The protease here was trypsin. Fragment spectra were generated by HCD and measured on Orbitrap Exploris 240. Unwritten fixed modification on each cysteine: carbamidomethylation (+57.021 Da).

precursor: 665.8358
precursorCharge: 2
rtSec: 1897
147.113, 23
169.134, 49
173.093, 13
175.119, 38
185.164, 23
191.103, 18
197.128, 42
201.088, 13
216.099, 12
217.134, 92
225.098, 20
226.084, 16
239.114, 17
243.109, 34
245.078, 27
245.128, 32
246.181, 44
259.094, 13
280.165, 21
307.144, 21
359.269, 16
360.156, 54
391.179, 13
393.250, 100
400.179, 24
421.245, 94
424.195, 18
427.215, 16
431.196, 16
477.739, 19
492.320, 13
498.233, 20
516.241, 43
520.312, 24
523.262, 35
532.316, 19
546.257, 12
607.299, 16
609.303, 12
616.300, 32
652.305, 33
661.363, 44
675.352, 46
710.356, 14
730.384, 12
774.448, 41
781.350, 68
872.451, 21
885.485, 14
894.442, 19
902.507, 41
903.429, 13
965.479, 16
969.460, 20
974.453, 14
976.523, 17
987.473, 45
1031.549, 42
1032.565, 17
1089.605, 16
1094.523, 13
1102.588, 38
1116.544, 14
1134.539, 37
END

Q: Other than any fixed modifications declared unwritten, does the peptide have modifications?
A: The answer is no.

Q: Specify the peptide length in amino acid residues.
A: Residues: 13.

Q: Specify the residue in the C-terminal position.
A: Alanine, written A.

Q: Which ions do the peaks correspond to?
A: 360.156 [int PFD]; 169.134 [a2+]; 987.473 [y10+]; 516.241 [y5+]; 197.128 [b2+]; 1134.539 [y11+]; 616.300 [y12++]; 872.451 [y9+]; 498.233 [y5-H2O+]; 969.460 [y10-H2O+]; 191.103 [y2+]; 431.196 [int PFDA]; 607.299 [y12-H2O++]; 173.093 [y2-H2O+]

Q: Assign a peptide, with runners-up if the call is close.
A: VPFDAATLHTSTA
How sure: 0.99

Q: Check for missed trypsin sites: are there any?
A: The peptide contains none.

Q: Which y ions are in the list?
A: y2, y5, y9, y10, y11 and y12.